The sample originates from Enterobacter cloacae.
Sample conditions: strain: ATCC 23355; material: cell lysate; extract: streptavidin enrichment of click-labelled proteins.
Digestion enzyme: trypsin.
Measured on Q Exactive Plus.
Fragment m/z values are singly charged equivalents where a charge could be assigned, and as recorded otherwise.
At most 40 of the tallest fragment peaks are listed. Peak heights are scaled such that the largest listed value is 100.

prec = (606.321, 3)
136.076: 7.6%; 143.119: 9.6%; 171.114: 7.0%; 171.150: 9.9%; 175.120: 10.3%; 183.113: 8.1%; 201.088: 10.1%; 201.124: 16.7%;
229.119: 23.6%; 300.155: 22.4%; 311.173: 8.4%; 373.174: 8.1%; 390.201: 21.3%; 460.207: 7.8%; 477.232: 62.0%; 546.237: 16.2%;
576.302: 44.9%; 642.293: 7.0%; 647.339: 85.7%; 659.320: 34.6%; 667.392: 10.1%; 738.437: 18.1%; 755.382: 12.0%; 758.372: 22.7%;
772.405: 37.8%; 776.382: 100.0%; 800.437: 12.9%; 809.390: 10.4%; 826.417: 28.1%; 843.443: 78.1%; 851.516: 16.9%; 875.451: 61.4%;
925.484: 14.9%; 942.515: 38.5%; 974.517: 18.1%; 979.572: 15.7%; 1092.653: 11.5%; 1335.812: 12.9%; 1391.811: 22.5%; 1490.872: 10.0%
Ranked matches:
- [+43.0058]-MNKEILAVVEAVSNEK (tentative)
- MNK[+43.0058]EILAVVEAVSNEK (speculative)
Measured neutral mass: 1815.941 Da
Peak identities under the best match:
390.201 y_3
477.232 y_4
576.302 y_5
647.339 y_6
776.382 y_7
875.451 y_8
974.517 y_9
546.237 b_4
659.320 b_5
772.405 b_6
843.443 b_7
942.515 b_8
373.174 y_3-NH3
460.207 y_4-NH3
758.372 y_7-H2O
642.293 b_5-NH3
755.382 b_6-NH3
826.417 b_7-NH3
925.484 b_8-NH3
143.119 AV-CO internal
171.114 AV internal
201.088 EA internal
201.124 VE-CO internal
229.119 VE internal
300.155 VEA internal